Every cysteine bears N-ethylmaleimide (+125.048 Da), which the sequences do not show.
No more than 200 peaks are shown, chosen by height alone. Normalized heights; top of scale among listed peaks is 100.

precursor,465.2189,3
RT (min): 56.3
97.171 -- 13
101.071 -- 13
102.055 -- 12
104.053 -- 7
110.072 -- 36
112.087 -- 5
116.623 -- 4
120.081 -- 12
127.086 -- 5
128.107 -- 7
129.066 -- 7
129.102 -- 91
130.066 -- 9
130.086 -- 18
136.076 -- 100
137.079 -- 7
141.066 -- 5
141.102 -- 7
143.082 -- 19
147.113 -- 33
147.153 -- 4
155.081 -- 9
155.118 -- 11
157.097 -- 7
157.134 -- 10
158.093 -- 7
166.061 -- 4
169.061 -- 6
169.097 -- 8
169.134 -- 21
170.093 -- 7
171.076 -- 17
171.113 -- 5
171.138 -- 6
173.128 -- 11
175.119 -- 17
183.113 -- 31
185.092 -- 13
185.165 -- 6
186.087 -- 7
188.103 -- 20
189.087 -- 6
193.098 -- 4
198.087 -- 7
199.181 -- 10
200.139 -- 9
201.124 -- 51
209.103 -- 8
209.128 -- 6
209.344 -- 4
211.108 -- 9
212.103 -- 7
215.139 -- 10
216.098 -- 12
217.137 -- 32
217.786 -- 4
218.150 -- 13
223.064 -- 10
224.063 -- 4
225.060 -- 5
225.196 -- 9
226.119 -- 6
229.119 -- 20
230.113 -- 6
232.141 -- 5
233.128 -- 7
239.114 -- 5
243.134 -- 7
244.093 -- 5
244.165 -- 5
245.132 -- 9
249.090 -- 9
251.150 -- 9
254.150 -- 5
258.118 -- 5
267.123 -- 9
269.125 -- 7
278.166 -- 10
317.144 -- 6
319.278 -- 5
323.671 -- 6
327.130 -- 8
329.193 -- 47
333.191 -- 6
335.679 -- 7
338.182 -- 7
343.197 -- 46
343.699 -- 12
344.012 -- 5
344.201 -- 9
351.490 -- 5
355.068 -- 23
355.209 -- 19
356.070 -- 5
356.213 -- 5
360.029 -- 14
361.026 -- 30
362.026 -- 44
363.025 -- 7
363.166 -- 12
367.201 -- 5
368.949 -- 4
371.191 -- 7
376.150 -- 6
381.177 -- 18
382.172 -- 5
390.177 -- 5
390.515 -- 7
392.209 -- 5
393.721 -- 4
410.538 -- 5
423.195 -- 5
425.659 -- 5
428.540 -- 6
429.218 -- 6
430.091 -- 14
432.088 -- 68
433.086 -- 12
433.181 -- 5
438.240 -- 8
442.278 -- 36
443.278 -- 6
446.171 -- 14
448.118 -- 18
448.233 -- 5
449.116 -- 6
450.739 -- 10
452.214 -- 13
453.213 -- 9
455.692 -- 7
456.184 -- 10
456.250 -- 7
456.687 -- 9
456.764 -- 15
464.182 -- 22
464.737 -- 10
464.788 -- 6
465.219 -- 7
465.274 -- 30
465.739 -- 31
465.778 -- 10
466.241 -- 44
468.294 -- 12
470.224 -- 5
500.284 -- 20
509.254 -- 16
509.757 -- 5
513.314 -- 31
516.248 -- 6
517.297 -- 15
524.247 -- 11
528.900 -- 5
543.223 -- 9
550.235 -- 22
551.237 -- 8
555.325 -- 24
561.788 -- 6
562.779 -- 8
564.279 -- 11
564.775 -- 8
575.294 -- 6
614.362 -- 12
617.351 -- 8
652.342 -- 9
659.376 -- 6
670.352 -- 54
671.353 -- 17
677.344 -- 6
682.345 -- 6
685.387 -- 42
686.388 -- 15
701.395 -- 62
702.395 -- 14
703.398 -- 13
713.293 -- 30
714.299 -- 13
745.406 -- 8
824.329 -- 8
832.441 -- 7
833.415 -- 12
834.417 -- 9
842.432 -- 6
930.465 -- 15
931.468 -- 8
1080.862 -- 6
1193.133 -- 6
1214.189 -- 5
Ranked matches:
1. M(+15.99)TQSPYDSLHAK 99%
Modified residues: oxidation on M1 | Precursor mass error: +0.4 ppm | Bond coverage: 10 of 11 | Observed mass: 1392.635 Da | Residues whose order the peaks leave open: M1-T2
Fragment annotation: 101.071 immonium Q; 104.053 immonium M; 110.072 immonium H; 129.102 y1-H2O; 130.086 y1-NH3; 136.076 immonium Y; 137.079 immonium Y isotope; 147.113 y1; 185.092 b2-CH4SO; 200.139 y2-H2O; 201.124 y2-NH3; 218.150 y2; 249.090 b2; 278.166 y5++; 317.144 TQS internal; 335.679 y6++; 338.182 y3-NH3; 355.209 y3; 356.213 y3 isotope; 376.150 PYD internal; 446.171 b4-H2O; 465.219 prec+++; 468.294 y4; 509.254 y9++; 509.757 y9++ isotope; 543.223 b5-H2O; 555.325 y5; 564.279 y10-H2O++; 564.775 y10-H2O++ isotope; 652.342 y6-H2O; 670.352 y6; 671.353 y6 isotope; 833.415 y7; 834.417 y7 isotope; 930.465 y8; 931.468 y8 isotope
Probably co-isolated: EVSTALGPR (2+), giving 175.119 y1; 229.119 b2; 329.193 y3; 442.278 y4; 513.314 y5; 614.362 y6; 701.395 y7

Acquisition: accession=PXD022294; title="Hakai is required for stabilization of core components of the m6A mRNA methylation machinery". The origin of the sample is Drosophila melanogaster. Sample conditions: strain: S2R+; material: cells; genotype: control knockdown (lacZ dsRNA). The sample was digested using trypsin. For these measurements the instrument was Q Exactive Plus and fragmentation was done by HCD.